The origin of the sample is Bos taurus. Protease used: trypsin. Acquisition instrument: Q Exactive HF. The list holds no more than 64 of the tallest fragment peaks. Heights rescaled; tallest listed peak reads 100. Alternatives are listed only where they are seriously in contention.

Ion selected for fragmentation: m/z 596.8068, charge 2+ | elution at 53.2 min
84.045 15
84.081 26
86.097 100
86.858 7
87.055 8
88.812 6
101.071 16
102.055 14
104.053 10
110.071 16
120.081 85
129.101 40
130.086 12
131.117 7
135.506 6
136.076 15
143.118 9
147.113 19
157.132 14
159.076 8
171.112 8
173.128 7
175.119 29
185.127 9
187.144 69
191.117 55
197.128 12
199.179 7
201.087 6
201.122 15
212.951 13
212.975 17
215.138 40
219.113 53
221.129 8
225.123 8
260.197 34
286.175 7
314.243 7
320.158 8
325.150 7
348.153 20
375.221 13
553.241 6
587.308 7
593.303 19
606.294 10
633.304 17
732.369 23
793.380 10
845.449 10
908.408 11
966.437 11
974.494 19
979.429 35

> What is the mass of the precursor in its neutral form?
Applying (m/z − 1.00728) × 2 yields 1191.599 Da.

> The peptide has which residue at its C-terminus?
Lysine, written K.

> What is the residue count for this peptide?
Length: 10 residues.

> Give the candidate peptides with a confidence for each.
FAEIVEEN(deam)LK, almost certain

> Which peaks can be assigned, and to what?
84.045 [imm. E-H2O] | 84.081 [imm. K-NH3] | 86.097 [imm. L/I] | 102.055 [imm. E] | 120.081 [imm. F] | 129.101 [y1-H2O] | 130.086 [y1-NH3] | 147.113 [y1] | 191.117 [a2] | 201.087 [int. AE] | 219.113 [b2] | 260.197 [y2] | 320.158 [a3] | 348.153 [b3] | 375.221 [y3] | 633.304 [y5] | 732.369 [y6] | 845.449 [y7] | 974.494 [y8]

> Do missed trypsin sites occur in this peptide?
Zero.

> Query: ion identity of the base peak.
The ion imm. L/I gives the peak at m/z 86.097; it corresponds to the immonium ion of leucine or isoleucine.